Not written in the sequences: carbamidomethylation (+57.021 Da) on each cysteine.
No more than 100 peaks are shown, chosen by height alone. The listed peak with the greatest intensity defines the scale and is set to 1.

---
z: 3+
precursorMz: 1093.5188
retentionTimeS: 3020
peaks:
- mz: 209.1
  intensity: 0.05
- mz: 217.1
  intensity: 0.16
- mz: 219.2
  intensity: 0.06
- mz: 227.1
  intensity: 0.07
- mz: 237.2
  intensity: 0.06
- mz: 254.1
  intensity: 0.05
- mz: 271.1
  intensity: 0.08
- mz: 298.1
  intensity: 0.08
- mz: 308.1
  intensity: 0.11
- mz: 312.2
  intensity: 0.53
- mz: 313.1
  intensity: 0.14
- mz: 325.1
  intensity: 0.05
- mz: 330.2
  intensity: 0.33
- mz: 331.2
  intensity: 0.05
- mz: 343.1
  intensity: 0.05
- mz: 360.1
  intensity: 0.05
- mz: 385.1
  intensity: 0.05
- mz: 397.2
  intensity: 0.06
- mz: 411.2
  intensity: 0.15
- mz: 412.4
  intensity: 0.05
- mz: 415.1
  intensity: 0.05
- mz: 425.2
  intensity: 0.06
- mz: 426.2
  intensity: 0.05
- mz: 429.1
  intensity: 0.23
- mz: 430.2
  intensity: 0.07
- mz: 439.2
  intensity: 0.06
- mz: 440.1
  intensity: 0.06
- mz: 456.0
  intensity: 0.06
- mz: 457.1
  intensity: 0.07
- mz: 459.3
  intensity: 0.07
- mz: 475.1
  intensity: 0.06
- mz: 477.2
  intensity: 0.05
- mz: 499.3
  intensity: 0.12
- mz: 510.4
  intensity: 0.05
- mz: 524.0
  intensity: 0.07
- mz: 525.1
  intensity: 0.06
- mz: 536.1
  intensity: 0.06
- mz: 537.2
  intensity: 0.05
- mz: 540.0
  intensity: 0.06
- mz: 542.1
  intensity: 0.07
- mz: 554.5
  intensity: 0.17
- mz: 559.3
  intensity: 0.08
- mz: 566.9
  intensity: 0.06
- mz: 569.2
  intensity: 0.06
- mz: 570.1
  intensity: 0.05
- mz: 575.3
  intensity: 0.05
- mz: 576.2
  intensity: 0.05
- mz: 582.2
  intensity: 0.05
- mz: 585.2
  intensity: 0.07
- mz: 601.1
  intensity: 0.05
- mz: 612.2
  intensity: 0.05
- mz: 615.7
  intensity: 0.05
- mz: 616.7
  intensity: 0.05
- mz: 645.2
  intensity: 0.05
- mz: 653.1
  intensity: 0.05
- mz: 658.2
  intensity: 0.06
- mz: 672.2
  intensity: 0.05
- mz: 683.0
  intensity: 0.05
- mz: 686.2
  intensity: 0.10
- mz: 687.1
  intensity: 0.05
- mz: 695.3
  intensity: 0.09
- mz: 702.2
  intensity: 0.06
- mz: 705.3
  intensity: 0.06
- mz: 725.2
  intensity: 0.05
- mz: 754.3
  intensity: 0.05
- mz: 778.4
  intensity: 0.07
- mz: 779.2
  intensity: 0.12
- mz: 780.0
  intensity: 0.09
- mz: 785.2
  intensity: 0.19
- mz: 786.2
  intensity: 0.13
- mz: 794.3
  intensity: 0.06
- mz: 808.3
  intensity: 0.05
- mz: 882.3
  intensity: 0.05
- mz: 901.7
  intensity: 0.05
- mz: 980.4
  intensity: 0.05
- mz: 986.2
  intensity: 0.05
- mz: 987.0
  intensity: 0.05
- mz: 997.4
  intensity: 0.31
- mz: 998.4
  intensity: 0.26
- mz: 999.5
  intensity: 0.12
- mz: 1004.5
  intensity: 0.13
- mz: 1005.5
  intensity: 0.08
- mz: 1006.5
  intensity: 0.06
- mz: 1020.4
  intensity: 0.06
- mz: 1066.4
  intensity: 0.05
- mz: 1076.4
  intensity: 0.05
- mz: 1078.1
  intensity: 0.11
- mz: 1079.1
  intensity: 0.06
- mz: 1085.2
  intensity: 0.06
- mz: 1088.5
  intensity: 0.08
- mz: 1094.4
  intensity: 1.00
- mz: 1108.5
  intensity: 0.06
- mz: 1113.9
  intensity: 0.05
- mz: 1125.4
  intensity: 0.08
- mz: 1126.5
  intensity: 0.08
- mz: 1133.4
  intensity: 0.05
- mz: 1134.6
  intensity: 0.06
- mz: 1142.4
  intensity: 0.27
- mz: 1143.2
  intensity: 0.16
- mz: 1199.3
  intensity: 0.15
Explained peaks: y2+ 312.2; y3+ 425.2; y5+ 686.2; y6+ 785.2; y8+ 997.4; y9+ 1125.4; y20++ 1142.4; b2+ 217.1; b3+ 330.2; b4+ 429.1; b5+ 576.2; b4+ iso1 430.2; y5+ iso1 687.1
Best match: DTIVFCM(ox)IGAANRDPEAFEQPDVFNIHR (90%)
Modified residues: oxidation on M7
Molecular formula: C143H216N40O45S2
Monoisotopic mass: 3277.5285 Da
Intensity explained: 26%
Bonds covered: 11 of 27
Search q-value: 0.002
Protein: Pulcherriminic acid synthase (cypX, O34926)
Residues: 301-328
Organism: Bacillus subtilis

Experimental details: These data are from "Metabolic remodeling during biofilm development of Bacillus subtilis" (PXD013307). Source organism: Bacillus subtilis subsp. subtilis NCIB 3610 = ATCC 6051 = DSM 10. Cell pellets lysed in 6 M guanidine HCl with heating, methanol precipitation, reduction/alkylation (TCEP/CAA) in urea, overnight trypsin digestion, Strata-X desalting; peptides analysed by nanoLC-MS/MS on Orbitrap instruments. The sample: strain: NCIB 3610; material: pellicle biofilm cells; time: 32 h. Proteins were proteolysed with trypsin. Fragment ions were generated by HCD. Fragments were measured at unit resolution, so match them within 0.5 m/z.